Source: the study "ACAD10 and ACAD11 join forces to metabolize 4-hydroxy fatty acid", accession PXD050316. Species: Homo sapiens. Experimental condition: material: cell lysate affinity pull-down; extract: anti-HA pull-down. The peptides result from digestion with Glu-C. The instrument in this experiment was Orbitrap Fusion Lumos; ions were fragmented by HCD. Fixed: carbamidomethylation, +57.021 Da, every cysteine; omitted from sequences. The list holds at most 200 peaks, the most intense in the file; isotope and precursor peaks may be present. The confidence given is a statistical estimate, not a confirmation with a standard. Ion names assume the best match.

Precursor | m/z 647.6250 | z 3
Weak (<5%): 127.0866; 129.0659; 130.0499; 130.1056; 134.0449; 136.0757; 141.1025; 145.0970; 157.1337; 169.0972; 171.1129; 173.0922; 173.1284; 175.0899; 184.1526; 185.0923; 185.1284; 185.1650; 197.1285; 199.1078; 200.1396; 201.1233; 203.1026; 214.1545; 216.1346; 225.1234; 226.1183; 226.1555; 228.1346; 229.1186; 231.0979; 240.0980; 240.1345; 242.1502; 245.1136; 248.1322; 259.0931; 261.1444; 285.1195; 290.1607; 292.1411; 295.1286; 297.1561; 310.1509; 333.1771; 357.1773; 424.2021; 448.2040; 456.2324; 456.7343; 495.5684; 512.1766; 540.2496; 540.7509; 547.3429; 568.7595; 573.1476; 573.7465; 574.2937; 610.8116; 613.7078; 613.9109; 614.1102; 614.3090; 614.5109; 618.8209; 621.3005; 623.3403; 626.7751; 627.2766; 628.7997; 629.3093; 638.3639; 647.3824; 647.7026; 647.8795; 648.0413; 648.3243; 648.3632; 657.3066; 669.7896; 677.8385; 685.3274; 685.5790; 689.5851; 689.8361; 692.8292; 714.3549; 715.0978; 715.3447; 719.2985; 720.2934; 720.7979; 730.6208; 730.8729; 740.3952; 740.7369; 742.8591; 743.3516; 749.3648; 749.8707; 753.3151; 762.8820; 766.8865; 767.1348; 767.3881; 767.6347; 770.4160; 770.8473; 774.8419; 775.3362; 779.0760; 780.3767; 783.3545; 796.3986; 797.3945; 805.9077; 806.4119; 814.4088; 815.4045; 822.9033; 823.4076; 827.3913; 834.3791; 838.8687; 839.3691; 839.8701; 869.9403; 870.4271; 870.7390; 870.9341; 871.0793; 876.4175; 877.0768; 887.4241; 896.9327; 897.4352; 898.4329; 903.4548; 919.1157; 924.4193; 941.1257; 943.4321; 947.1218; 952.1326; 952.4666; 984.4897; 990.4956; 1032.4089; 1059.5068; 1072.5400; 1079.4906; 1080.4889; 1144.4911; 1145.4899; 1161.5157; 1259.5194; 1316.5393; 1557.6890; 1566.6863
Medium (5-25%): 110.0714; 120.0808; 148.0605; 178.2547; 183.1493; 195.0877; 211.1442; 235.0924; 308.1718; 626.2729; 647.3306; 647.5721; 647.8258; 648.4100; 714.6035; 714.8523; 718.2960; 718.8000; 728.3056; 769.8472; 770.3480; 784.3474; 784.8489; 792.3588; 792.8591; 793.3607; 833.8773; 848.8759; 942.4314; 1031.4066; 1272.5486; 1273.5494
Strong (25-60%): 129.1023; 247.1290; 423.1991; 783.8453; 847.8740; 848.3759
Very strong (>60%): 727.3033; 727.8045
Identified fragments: [(134.0449, "y(1)+ +D"), (247.1290, "y(2)+ +L"), (195.0877, "b(2)+ +HG"), (308.1718, "b(3)+ +I"), (423.1991, "b(4)+ +D"), (621.3005, "b(6)+ +PT"), (942.4314, "b(9)+ +GTY"), (1079.4906, "b(10)+ +H"), (540.2496, "b(10)++"), (568.7595, "b(11)++ +G"), (626.2729, "b(12)++ +D"), (669.7896, "b(13)++ +S"), (727.3033, "b(14)++ +D"), (1566.6863, "b(15)+ +L"), (783.8453, "b(15)++"), (847.8740, "b(16)++ +Q"), (229.1186, "y(2)-H2O+"), (357.1773, "y(3)-H2O+"), (1144.4911, "y(10)-H2O+"), (290.1607, "b(3)-H2O+"), (924.4193, "b(9)-H2O+"), (718.2960, "b(14)-H2O++"), (774.8419, "b(15)-H2O++"), (838.8687, "b(16)-H2O++"), (839.3691, "b(16)-NH3++"), (171.1129, "int. GI"), (199.1078, "int. PT"), (214.1545, "int. LQ-CO"), (242.1502, "int. LQ"), (110.0714, "Imm-H"), (136.0757, "Imm-Y"), (248.1322, "y(2)+ 13C"), (424.2021, "b(4)+ 13C"), (540.7509, "b(10)++ 13C"), (626.7751, "b(12)++ 13C"), (627.2766, "b(12)++ 13C2"), (718.8000, "b(14)-H2O++ 13C"), (719.2985, "b(14)-H2O++ 13C2"), (727.8045, "b(14)++ 13C"), (728.3056, "b(14)++ 13C2"), (784.3474, "b(15)++ 13C"), (784.8489, "b(15)++ 13C2"), (839.8701, "b(16)-NH3++ 13C"), (848.3759, "b(16)++ 13C"), (848.8759, "b(16)++ 13C2"), (943.4321, "b(9)+ 13C"), (1080.4889, "b(10)+ 13C"), (1145.4899, "y(10)-H2O+ 13C")]
Suggested sequence: HGIDPTGTYHGDSDLQLD
Reliability: firm
Mods: none; Calculated mass: 1939.8548 Da; Mass error: -0.8 ppm; Intensity explained: 49%; Backbone bonds with an ion: 13 of 17; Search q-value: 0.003; Protein match: Tubulin beta chain (TUBB, P07437); Position in protein: 28-45; Organism: Homo sapiens; Specificity: one end was not made by the enzyme